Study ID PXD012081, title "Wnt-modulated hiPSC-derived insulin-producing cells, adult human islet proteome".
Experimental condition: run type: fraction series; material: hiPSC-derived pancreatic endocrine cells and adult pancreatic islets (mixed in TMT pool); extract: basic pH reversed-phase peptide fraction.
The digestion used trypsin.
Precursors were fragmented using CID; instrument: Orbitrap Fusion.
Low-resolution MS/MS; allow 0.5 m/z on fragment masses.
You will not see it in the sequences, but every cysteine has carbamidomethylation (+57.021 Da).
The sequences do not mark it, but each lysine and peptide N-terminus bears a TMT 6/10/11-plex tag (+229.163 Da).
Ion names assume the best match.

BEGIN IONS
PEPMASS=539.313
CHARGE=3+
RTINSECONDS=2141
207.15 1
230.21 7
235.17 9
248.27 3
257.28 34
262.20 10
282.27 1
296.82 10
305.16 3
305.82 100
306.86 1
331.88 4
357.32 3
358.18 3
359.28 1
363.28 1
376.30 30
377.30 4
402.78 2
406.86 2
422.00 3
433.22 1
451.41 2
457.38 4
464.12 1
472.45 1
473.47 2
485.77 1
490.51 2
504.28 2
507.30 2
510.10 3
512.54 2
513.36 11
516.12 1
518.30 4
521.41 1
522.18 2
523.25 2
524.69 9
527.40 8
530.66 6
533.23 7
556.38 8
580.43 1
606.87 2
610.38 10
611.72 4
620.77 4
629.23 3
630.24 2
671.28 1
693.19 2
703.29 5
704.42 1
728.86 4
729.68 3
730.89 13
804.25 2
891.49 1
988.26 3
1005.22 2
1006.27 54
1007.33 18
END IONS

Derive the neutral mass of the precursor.
By the relation M = (m/z − 1.00728) × 3, M is 1614.917 Da.

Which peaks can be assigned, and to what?
376.30 (y1+ +K), 513.36 (y2+ +H), 257.28 (y2++), 610.38 (y3+ +P), 556.38 (b3+ +QVV), 402.78 (b5++ +FT), 891.49 (b6+ +S), 377.30 (y1+ M+1)

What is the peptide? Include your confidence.
QVVFTSDPHK (99%)

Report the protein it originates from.
Cell surface hyaluronidase CEMIP2 (CEMIP2, Q9UHN6), residues 1199 to 1208.

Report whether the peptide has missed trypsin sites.
Zero missed sites.